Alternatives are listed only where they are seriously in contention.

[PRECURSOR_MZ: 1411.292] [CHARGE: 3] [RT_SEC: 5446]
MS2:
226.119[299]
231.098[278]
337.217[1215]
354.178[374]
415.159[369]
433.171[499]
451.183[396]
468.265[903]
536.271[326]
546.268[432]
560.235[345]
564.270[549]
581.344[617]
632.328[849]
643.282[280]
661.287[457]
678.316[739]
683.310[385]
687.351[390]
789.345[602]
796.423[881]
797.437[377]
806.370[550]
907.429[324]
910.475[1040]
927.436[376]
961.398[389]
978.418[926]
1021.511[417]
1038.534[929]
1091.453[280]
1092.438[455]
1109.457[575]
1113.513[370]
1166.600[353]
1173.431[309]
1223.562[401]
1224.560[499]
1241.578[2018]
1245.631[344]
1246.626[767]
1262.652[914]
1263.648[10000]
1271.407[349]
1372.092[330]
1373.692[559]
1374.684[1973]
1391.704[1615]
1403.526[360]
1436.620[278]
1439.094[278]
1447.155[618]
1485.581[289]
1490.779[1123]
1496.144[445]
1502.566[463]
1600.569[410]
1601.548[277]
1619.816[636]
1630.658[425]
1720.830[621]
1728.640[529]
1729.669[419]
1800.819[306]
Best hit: YGTELNQGDMK[+4.0251]PPSYDS[+79.9663]DEGNETEVQPQQNSQLMWK[+4.0251]
Estimated probability: 0.65
Next best: YGTELNQGDMK[+4.0251]PPS[+79.9663]YDSDEGNETEVQPQQNSQLMWK[+4.0251] - 0.20; YGTELNQGDMK[+4.0251]PPSYDSDEGNET[+79.9663]EVQPQQNSQLMWK[+4.0251] - 0.10
Taxon: Homo sapiens | Observed mass: 4230.854 Da
Annotated peaks (first sequence):
| m/z | ion |
|---|---|
| 337.217 | y2+ |
| 468.265 | y3+ |
| 581.344 | y4+ |
| 910.475 | y7+ |
| 1038.534 | y8+ |
| 1166.600 | y9+ |
| 1263.648 | y10+ |
| 632.328 | y10++ |
| 1391.704 | y11+ |
| 1490.779 | y12+ |
| 1619.816 | y13+ |
| 1496.144 | y25++ |
| 451.183 | b4+ |
| 564.270 | b5+ |
| 678.316 | b6+ |
| 806.370 | b7+ |
| 978.418 | b9+ |
| 1109.457 | b10+ |
| 1241.578 | b11+ |
| 1800.819 | b16+ |
| 226.119 | y3-NH3++ |
| 1021.511 | y8-NH3+ |
| 1245.631 | y10-H2O+ |
| 1246.626 | y10-NH3+ |
| 1373.692 | y11-H2O+ |
| 1374.684 | y11-NH3+ |
| 687.351 | y11-H2O++ |
| 1439.094 | y24-NH3++ |
| 1447.155 | y25-H3PO4++ |
| 433.171 | b4-H2O+ |
| 661.287 | b6-NH3+ |
| 789.345 | b7-NH3+ |
| 961.398 | b9-NH3+ |
| 1091.453 | b10-H2O+ |
| 1092.438 | b10-NH3+ |
| 1223.562 | b11-H2O+ |
| 1224.560 | b11-NH3+ |
| 1372.092 | b25-H3PO4++ |
| 536.271 | a5+ |
| 231.098 | int(TE) |
| 354.178 | int(QPQ) |
| 415.159 | int(NQGD) |
| 560.235 | int(PPSYD) |
| 683.310 | int(PQQNSQ) |

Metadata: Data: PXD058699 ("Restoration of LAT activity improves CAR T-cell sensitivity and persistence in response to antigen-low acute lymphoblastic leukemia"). Origin (species): Homo sapiens. The sample: strain: Jurkat (CD22BBz CAR clone) co-incubated with NALM6; material: cells; time: 15 min co-incubation; extract: phosphopeptides (TiO2 and Fe-NTA enrichment); fraction: high pH fraction 11. Proteins were subjected to digestion with trypsin. Mass spectrometer: Q Exactive HF-X. Fragmentation method: HCD.